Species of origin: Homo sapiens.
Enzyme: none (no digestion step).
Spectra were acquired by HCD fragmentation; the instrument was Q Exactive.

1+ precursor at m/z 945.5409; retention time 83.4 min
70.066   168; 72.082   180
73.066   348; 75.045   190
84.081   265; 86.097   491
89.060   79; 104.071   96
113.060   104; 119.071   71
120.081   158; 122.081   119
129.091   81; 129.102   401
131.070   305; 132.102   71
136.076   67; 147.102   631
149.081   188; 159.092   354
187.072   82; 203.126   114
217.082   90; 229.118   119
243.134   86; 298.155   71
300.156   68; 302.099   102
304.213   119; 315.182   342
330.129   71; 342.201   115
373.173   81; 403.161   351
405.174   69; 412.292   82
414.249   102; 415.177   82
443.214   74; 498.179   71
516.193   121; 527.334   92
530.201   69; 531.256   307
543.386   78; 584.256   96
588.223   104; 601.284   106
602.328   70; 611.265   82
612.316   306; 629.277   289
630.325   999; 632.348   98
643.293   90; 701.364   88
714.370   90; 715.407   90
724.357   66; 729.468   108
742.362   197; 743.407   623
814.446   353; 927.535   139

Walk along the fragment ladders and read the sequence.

Precursor m/z 945.5409, charge 1+, neutral mass 944.534 Da.

Reading the y ions from the C-terminus, with water plus a proton (19.018) as the start:
y1 132.102: +113.084 = L/I
y 543.386: +411.284 = residues left unassigned
y 729.468: +186.082 = W
Whole peptide (MH+) minus the last y ion: 216.07 = a gap, perhaps D + T, or E + S

With a proton (1.007) as the starting point, the b ladder from the N-terminus reads:
b2 217.082: +216.075 = a gap, perhaps C + L/I, or D + T, or E + S
b3 403.161: +186.079 = W
b4 531.256: +128.095 = K
b5 630.325: +99.069 = V
b6 743.407: +113.082 = L/I
b7 814.446: +71.039 = A
Remainder from the last b ion to MH+ minus water: 113.08 = L/I

These singly charged ions give only part of the sequence: <216.075>WKVLAL. I and L are not distinguished.

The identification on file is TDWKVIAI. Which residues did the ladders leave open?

216.075: TD, 216.075 by calculation
Calculated mass 944.533 Da; observed 944.534 Da.

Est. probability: 98%
Marked peaks: imm(V) at 72.082, imm(K-NH3) at 84.081, imm(L/I) at 86.097, y1 at 132.102, imm(W) at 159.092, b2 at 217.082, b3 at 403.161, int KVIA at 412.292, int WKV at 414.249, int WKVI at 527.334, b4 at 531.256, y5 at 543.386, a5 at 602.328, b5-H2O at 612.316, b5 at 630.325, y6 at 729.468, b6 at 743.407, b7 at 814.446, prec-H2O at 927.535